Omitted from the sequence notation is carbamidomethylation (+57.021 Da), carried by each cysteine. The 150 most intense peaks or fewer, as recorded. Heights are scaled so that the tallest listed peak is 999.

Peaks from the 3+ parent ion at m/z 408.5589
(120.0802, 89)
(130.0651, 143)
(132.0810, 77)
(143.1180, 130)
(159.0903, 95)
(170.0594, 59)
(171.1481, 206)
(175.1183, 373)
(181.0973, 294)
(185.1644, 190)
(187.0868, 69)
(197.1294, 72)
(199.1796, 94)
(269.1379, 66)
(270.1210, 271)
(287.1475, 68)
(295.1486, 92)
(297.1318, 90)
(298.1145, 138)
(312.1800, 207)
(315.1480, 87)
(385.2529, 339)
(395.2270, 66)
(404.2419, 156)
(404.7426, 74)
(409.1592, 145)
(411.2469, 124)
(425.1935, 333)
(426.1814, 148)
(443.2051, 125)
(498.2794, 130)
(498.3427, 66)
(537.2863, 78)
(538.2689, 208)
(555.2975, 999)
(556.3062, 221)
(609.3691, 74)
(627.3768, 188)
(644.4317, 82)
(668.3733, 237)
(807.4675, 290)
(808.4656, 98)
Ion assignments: 175.1183 -> y1 +R, 312.1800 -> y2 +H, 411.2469 -> y3 +V, 498.2794 -> y4 +S, 555.2975 -> y5 +G, 668.3733 -> y6 +L, 315.1480 -> b2 +QW, 443.2051 -> b3 +Q, 295.1486 -> y2-NH3, 537.2863 -> y5-H2O, 297.1318 -> b2-H2O, 298.1145 -> b2-NH3, 425.1935 -> b3-H2O, 426.1814 -> b3-NH3, 538.2689 -> b4-H2O, 287.1475 -> a2, 159.0903 -> Imm-W, 556.3062 -> y5 13C
Candidate: QWQLLGSVHR
Conf.: 0.99
Modified residues: none | Elemental formula: C55H86N18O14 | Monoisotopic mass: 1222.6571 Da | Intensity explained: 53% | Protein: Pre-B-cell leukemia transcription factor-interacting protein 1 (Pbxip1, A2VD12) | Precursor neutral mass: 1222.655 Da | Order taken from the database: Q1-W2

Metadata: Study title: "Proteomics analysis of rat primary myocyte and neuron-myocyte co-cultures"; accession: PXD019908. Organism: Rattus norvegicus. The digest was prepared with trypsin. Spectra were acquired on Q Exactive.